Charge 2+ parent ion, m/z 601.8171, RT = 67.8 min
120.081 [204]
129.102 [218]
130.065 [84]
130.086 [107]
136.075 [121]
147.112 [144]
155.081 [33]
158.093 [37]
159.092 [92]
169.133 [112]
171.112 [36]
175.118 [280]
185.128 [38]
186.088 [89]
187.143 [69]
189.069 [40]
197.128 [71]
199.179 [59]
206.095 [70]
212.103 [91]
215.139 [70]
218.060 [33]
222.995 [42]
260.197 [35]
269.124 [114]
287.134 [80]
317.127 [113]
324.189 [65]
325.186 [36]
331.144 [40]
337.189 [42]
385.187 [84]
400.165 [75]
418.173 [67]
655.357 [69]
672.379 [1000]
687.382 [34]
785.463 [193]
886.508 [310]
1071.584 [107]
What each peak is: 158.093 is y1-17, 159.092 is imm. W, 175.118 is y1, 186.088 is int. GQ, 187.143 is int. TL-28, 189.069 is b2, 197.128 is int. TL-18, 215.139 is int. TL, 269.124 is int. GQT-18, 287.134 is int. GQT, 317.127 is b3, 385.187 is int. PTW, 400.165 is b4-18, 418.173 is b4, 655.357 is y5-17, 672.379 is y5, 785.463 is y6, 886.508 is y7, 1071.584 is y9
Rank 1: MGQTLPTWLR (high, 99%)
Elemental formula: C54H87N15O14S
Precursor error: -6.7 ppm
Explained intensity: 64%
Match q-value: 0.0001
Protein: Bifunctional heparan sulfate N-deacetylase/N-sulfotransferase 1 (Ndst1, Q3UHN9)
Observed mass: 1201.620 Da
Residues the ladder does not order: P6-L9

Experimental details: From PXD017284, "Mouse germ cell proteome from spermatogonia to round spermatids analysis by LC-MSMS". The sample is from Mus musculus. Proteins were cut into peptides with trypsin. Instrument = Q Exactive HF; fragmentation = HCD.